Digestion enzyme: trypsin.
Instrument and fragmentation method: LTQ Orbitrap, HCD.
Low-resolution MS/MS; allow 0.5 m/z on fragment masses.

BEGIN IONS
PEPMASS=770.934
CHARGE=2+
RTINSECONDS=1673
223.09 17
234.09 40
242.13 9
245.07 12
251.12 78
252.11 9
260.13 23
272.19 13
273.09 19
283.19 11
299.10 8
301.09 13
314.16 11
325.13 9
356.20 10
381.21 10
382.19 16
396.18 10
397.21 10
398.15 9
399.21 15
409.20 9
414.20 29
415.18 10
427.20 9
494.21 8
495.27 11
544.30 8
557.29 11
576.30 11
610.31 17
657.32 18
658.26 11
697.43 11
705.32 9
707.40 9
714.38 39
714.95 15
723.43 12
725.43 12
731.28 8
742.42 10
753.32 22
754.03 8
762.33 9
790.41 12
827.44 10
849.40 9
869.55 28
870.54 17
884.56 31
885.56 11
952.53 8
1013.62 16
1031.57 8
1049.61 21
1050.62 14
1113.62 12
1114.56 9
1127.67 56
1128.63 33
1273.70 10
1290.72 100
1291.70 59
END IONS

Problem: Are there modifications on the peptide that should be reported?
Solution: Nope.

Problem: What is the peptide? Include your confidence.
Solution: LHYNEGLNIKLAR, probability 99%

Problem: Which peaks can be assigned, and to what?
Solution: 223.09 = a2 | 251.12 = b2 | 396.18 = b3-H2O | 414.20 = b3 | 415.18 = b3 iso1 | 657.32 = b5 | 714.38 = y6 or b6 | 827.44 = b7 | 884.56 = y8 | 885.56 = y8 iso1 | 1013.62 = y9 | 1127.67 = y10 | 1128.63 = y10 iso1 | 1273.70 = y11-NH3 | 1290.72 = y11 | 1291.70 = y11 iso1

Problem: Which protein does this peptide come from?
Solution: Protein phosphatase inhibitor 2 family member B (PPP1R2B, Q6NXS1), residues 146 to 158; the same sequence is also encoded elsewhere (other genes: 2).